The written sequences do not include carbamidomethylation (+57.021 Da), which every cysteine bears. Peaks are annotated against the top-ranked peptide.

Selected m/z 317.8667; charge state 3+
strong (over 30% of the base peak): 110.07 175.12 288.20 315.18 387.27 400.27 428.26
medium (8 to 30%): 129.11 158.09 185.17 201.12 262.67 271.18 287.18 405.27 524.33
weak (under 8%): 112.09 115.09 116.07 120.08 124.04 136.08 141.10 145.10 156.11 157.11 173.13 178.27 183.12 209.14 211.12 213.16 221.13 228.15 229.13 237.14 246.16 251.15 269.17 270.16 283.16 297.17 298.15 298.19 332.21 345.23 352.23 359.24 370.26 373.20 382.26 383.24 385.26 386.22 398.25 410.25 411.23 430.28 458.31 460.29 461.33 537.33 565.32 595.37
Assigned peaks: imm. H = 110.07, imm. R-NH3 = 112.09, y1-H2O = 157.11, b3^2+ = 158.09, SL-CO internal = 173.13, y1 = 175.12, VI-CO internal = 185.17, SL internal = 201.12, HV-CO internal = 209.14, b2-NH3 = 211.12, VI internal = 213.16, b2 = 228.15, HV internal = 237.14, LH internal = 251.15, y4^2+ = 262.67, y2-NH3 = 271.18, b5^2+ = 283.16, a3 = 287.18, y2 = 288.20, b3-H2O = 297.17, b3-NH3 = 298.15, b3 = 315.18, y3 = 387.27, a4 = 400.27, b4-H2O = 410.25, b4-NH3 = 411.23, b4 = 428.26, y4 = 524.33, a5 = 537.33, b5 = 565.32
Likeliest peptide: RASLHVIR
Confidence in the match: secure
Modified residues: none
Molecular formula: C41H74N16O10
Calculated monoisotopic mass: 950.5774 Da
Matched intensity: 78%
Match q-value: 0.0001
From protein: Isoleucine--tRNA ligase (ileS, Q2KBZ3)
Position in protein: 784-791
Protein's organism: Rhizobium etli

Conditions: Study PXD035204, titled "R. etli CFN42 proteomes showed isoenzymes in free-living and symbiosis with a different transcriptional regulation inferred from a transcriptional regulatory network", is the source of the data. Taxon: Rhizobium etli CFN 42. Sample details: strain: CFN42; material: free-living cells; setting: free-living culture; time: 6 h growth; medium: minimal medium with ammonium chloride and succinate. The peptides come from proteins digested with trypsin. Spectra were acquired by HCD fragmentation; the instrument was LTQ.